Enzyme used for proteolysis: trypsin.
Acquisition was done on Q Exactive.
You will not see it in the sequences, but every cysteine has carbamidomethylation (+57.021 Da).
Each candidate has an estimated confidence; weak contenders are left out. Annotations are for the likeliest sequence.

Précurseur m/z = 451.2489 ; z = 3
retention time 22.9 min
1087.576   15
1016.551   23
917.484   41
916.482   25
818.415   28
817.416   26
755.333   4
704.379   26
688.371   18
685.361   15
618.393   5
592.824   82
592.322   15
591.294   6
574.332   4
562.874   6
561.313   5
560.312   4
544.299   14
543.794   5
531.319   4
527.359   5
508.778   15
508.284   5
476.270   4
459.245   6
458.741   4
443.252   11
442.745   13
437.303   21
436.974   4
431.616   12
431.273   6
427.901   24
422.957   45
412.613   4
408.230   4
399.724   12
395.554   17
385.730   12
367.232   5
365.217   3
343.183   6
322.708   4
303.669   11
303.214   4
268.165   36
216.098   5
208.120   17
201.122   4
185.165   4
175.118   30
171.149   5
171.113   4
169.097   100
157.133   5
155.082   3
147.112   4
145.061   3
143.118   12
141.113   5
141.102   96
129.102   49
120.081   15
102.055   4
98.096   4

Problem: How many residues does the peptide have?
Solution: Peptide length = 12 residues.

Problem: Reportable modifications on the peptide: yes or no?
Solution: No, none.

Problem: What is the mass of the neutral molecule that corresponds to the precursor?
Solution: It comes to 1350.725 Da, via (m/z − 1.00728) × 3.

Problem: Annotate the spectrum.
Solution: y1 at 175.118; y2 at 303.214; y3 at 431.273; y4 at 560.312; y5 at 688.371; y6 at 817.416; y7 at 916.482; y7++ at 458.741; y8++ at 508.284; y9++ at 543.794; y10++ at 592.322; b2 at 169.097; a2 at 141.102; internal PAV at 268.165; internal PPAV at 365.217; internal PAVV at 367.232; imm E at 102.055

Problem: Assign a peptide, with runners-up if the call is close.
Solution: APPAVVEQEQKR
Conf.: 99%
Competing matches: none